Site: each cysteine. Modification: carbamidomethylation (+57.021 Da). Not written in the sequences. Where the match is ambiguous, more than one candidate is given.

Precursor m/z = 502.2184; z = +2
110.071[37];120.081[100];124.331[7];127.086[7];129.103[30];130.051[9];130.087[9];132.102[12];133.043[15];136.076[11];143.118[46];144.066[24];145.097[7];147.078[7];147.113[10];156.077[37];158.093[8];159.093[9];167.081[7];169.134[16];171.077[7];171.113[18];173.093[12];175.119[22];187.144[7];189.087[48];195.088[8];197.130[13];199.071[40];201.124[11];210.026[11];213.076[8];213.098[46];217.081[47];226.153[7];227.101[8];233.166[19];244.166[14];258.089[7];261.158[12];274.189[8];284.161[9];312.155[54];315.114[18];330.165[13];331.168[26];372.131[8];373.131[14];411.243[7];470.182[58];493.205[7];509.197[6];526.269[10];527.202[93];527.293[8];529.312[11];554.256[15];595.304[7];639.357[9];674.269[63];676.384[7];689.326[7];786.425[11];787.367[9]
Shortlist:
#1 DTLFGPCGH	0.99
PTMs: only the fixed ones
Share of listed intensity explained: 60%
Bond coverage: 7 of 8
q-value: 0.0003
Source protein: E3 ubiquitin-protein ligase MIB1 (MIB1, Q86YT6)
Protein's organism: Homo sapiens
Peptide ends: one end was not made by the enzyme
Order taken from the database: D1-T2
Fragment matches: {"110.071": "H immonium", "120.081": "F immonium", "133.043": "C(cam) immonium", "156.077": "y1", "189.087": "a2", "195.088": "y2-H2O", "199.071": "b2-H2O", "213.098": "y2", "217.081": "b2", "233.166": "int. LF-CO", "258.089": "int. PC", "261.158": "int. LF", "312.155": "b3-H2O", "315.114": "int. GPC", "330.165": "b3", "372.131": "int. GPCG", "373.131": "y3", "470.182": "y4", "493.205": "precursor-H2O++", "527.202": "y5", "674.269": "y6", "787.367": "y7"}

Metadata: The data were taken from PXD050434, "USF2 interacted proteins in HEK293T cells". The sample is from Homo sapiens. Digestion protease: trypsin. For these measurements the instrument was Orbitrap Exploris 240 and fragmentation was done by HCD.